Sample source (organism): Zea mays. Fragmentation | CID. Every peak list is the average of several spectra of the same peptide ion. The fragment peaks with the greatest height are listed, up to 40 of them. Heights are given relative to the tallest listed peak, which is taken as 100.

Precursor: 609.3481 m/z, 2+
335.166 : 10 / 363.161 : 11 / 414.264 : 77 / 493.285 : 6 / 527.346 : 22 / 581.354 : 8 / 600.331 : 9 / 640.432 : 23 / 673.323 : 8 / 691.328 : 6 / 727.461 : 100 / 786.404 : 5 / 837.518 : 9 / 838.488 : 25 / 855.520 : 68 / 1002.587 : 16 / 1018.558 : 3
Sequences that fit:
1. GSAFQSLLPAVK [very high]
Calculated mass: 1216.6816 Da
Bonds covered: 6 of 11
Residues whose order the peaks leave open: G1-A3, P9-K12
Peaks accounted for:
335.166 : 10 a(4) / 363.161 : 11 b(4) / 414.264 : 77 y(4) / 493.285 : 6 y(9)-17(2+) / 527.346 : 22 y(5) / 581.354 : 8 ? / 600.331 : 9 parent-18(2+) / 640.432 : 23 y(6) / 673.323 : 8 b(7)-18 / 691.328 : 6 b(7) / 727.461 : 100 y(7) / 786.404 : 5 b(8)-18 / 837.518 : 9 y(8)-18 / 838.488 : 25 y(8)-17 / 855.520 : 68 y(8) / 1002.587 : 16 y(9) / 1018.558 : 3 ?